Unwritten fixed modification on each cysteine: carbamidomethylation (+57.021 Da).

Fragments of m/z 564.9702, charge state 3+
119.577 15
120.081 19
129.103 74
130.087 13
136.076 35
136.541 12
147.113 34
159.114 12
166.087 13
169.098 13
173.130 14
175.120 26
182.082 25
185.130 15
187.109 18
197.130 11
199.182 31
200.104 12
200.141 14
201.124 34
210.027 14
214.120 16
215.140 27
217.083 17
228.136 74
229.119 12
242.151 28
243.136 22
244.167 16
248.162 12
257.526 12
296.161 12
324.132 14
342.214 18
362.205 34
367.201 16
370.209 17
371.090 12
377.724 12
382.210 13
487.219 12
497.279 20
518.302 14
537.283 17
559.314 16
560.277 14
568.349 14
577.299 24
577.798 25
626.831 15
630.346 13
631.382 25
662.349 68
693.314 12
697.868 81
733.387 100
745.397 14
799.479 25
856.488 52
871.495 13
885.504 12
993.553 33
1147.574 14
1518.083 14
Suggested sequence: GGIAAAVCHGPAGIVNTK
Confidence: 99%
Modifications: only the fixed ones | Molecular formula: C72H121N23O22S | Error: +6.5 ppm | Bond coverage: 13 of 17 | Precursor neutral mass: 1691.889 Da | Residues whose order the peaks leave open: G1-I3, P11-A12, I14-V15
What each peak is:
119.577 15 none
120.081 19 none
129.103 74 y1-H2O+
130.087 13 y1-NH3+
136.076 35 none
136.541 12 none
147.113 34 y1+
159.114 12 none
166.087 13 none
169.098 13 int(PA)
173.130 14 none
175.120 26 none
182.082 25 none
185.130 15 int(IA)
187.109 18 none
197.130 11 none
199.182 31 none
200.104 12 none
200.141 14 a3+
201.124 34 none
210.027 14 none
214.120 16 int(VN)
215.140 27 none
217.083 17 none
228.136 74 b3+
229.119 12 none
242.151 28 int(GIA)
243.136 22 none
244.167 16 none
248.162 12 y2+
257.526 12 none
296.161 12 none
324.132 14 none
342.214 18 a5+
362.205 34 y3+
367.201 16 none
370.209 17 b5+
371.090 12 none
377.724 12 none
382.210 13 none
487.219 12 none
497.279 20 y10++
518.302 14 none
537.283 17 none
559.314 16 none
560.277 14 b13++
568.349 14 none
577.299 24 y11++
577.798 25 y11++ isotope
626.831 15 y12++
630.346 13 none
631.382 25 y6+
662.349 68 y13++
693.314 12 none
697.868 81 y14++
733.387 100 y15++
745.397 14 none
799.479 25 y8+
856.488 52 y9+
871.495 13 none
885.504 12 none
993.553 33 y10+
1147.574 14 none
1518.083 14 none

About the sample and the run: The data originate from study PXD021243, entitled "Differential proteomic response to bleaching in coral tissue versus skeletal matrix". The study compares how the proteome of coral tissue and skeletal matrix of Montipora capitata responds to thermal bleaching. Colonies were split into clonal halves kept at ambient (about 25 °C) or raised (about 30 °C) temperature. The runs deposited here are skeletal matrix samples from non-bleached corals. Sample details: organism: Montipora capitata; material: skeletal matrix; treatment: non-bleached. Protease: trypsin. Tandem mass spectra were obtained on Q Exactive by means of HCD fragmentation.